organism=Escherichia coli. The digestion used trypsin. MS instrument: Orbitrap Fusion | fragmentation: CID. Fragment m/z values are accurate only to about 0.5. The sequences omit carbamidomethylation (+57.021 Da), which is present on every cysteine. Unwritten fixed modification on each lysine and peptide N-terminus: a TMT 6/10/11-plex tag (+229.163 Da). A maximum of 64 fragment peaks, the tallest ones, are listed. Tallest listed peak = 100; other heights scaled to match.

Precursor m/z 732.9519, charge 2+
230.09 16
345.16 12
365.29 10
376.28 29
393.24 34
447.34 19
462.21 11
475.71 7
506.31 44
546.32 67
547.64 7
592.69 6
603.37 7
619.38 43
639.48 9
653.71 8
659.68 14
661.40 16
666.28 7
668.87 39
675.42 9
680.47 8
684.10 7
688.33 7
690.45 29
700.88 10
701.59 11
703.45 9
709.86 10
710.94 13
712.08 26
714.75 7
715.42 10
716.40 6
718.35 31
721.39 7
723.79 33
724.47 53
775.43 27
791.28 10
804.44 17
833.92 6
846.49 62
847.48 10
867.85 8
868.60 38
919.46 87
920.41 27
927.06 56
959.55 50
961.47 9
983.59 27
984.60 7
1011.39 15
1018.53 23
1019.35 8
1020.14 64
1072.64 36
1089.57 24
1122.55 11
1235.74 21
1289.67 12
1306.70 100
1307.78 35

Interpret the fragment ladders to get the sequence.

Given a precursor m/z of 732.9519 and a charge of 2+, the neutral mass equals 1463.889 Da.

y series read C-terminus first; origin at water plus a proton (19.018):
y1 376.28: +357.26 = K(+229.16)
y2 447.34: +71.06 = A
y3 546.32: +98.98 = V
y4 661.40: +115.08 = D
y5 775.43: +114.03 = N
y6 846.49: +71.06 = A
y7 959.55: +113.06 = L/I
y8 1072.64: +113.09 = L/I
The last y ion falls 392.26 short of MH+, which corresponds to Y with the terminal +229.16

For the b series, read from the N-terminus and start from a proton (1.007):
b1 393.24: +392.23 = Y with the terminal +229.16
b2 506.31: +113.07 = L/I
b3 619.38: +113.07 = L/I
b4 690.45: +71.07 = A
b5 804.44: +113.99 = N
b6 919.46: +115.02 = D
b7 1018.53: +99.07 = V
b8 1089.57: +71.04 = A
Beyond the last b ion, up to the whole peptide (MH+, less water): 357.32 = K(+229.16)

The matched peptide is YLLANDVAK, calculated mass 1463.875 Da. The ladders do not distinguish L from I.

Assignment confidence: confident, 99%
Matched peaks:
a1 365.29
y1 376.28
b1 393.24
y2 447.34
b2 506.31
y3 546.32
b3 619.38
y4 661.40
b4 690.45
precursor-H2O++ 723.79
y5 775.43
b5 804.44
y6 846.49
y6 M+1 847.48
b6 919.46
b6 M+1 920.41
y7 959.55
b7 1018.53
b7 M+1 1019.35
y8 1072.64
b8 1089.57